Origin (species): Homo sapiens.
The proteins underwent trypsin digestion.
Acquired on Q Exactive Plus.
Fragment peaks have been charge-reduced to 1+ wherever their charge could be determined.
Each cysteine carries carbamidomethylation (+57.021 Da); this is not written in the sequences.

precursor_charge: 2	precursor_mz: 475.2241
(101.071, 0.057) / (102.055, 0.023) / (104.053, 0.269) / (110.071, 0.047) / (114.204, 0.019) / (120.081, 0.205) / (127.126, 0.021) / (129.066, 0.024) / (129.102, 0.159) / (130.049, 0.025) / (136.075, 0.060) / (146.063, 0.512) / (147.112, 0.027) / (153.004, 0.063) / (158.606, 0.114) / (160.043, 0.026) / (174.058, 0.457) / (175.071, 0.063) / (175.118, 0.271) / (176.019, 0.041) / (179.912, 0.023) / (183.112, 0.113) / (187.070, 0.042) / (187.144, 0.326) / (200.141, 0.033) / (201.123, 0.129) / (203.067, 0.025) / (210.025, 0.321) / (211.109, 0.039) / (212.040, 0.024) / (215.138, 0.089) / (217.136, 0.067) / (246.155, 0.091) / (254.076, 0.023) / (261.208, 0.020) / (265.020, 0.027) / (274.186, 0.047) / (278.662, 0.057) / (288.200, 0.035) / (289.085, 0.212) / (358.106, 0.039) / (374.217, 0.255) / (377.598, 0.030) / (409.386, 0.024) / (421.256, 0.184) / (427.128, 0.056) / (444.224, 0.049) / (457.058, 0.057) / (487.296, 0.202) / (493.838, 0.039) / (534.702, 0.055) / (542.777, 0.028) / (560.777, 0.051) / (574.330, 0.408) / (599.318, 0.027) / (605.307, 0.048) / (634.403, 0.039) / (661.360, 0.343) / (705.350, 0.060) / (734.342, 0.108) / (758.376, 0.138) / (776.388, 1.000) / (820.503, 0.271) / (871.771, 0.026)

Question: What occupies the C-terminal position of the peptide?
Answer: That is arginine (R).

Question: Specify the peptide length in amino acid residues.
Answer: It contains 8 residues.

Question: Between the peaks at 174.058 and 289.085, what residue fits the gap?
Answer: Gap: 115.027 | Match: aspartate (D) | Residue mass: 115.027

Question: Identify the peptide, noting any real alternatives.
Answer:
1. (+42.01)-MDVTSQAR: probable

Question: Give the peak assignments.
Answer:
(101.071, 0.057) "Imm-Q" / (102.055, 0.023) "?" / (104.053, 0.269) "Imm-M" / (110.071, 0.047) "?" / (114.204, 0.019) "?" / (120.081, 0.205) "?" / (127.126, 0.021) "?" / (129.066, 0.024) "?" / (129.102, 0.159) "?" / (130.049, 0.025) "?" / (136.075, 0.060) "?" / (146.063, 0.512) "a1" / (147.112, 0.027) "?" / (153.004, 0.063) "?" / (158.606, 0.114) "?" / (160.043, 0.026) "?" / (174.058, 0.457) "b1" / (175.071, 0.063) "?" / (175.118, 0.271) "y1" / (176.019, 0.041) "?" / (179.912, 0.023) "?" / (183.112, 0.113) "VT-H2O internal" / (187.070, 0.042) "?" / (187.144, 0.326) "?" / (200.141, 0.033) "?" / (201.123, 0.129) "VT internal" / (203.067, 0.025) "?" / (210.025, 0.321) "?" / (211.109, 0.039) "?" / (212.040, 0.024) "?" / (215.138, 0.089) "?" / (217.136, 0.067) "?" / (246.155, 0.091) "y2" / (254.076, 0.023) "?" / (261.208, 0.020) "?" / (265.020, 0.027) "?" / (274.186, 0.047) "?" / (278.662, 0.057) "?" / (288.200, 0.035) "?" / (289.085, 0.212) "b2" / (358.106, 0.039) "?" / (374.217, 0.255) "y3" / (377.598, 0.030) "?" / (409.386, 0.024) "?" / (421.256, 0.184) "?" / (427.128, 0.056) "?" / (444.224, 0.049) "?" / (457.058, 0.057) "?" / (487.296, 0.202) "?" / (493.838, 0.039) "?" / (534.702, 0.055) "?" / (542.777, 0.028) "?" / (560.777, 0.051) "?" / (574.330, 0.408) "?" / (599.318, 0.027) "?" / (605.307, 0.048) "?" / (634.403, 0.039) "?" / (661.360, 0.343) "y6" / (705.350, 0.060) "?" / (734.342, 0.108) "?" / (758.376, 0.138) "y7-H2O" / (776.388, 1.000) "y7" / (820.503, 0.271) "?" / (871.771, 0.026) "?"